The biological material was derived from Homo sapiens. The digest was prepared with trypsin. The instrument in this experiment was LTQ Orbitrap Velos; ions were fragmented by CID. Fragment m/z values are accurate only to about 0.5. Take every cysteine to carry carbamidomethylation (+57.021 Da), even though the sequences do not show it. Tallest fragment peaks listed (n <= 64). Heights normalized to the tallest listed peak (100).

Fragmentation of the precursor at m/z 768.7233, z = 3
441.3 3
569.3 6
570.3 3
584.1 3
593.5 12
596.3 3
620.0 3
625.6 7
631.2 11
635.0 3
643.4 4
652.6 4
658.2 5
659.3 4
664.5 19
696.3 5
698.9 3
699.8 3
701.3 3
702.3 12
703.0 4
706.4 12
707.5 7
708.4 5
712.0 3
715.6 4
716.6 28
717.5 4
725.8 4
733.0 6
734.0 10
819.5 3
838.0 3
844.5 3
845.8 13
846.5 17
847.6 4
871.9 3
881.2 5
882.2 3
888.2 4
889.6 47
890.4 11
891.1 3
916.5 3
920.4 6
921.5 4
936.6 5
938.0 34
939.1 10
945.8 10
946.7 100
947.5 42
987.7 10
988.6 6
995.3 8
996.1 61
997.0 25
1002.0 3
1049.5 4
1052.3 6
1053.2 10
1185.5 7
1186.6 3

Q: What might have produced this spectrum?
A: EAIVNSCVFVHQTLHQANAR[+10.0083] (confidence 99%)

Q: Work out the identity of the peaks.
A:
mz,ion
441.3,y4
569.3,y5
706.4,y6
819.5,y7
920.4,y8
1185.5,y10
716.6,y12++
845.8,y14++
889.6,y15++
946.7,y16++
996.1,y17++
664.5,y17+++
702.3,y18+++
596.3,b6-H2O
593.5,y10++ or y15+++
707.5,y6 iso1
921.5,y8 iso1
1186.6,y10 iso1

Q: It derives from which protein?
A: Cytoplasmic dynein 1 heavy chain 1 (DYNC1H1, Q14204), residues 3141 to 3160.

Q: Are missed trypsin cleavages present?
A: None present.

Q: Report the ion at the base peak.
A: At m/z 946.7: y16++, corresponding to the last 16 residues (NSCVFVHQTLHQANAR), charge 2+.

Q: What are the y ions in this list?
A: y4, y5, y6, y7, y8, y10, y12, y14, y15, y16, y17 and y18.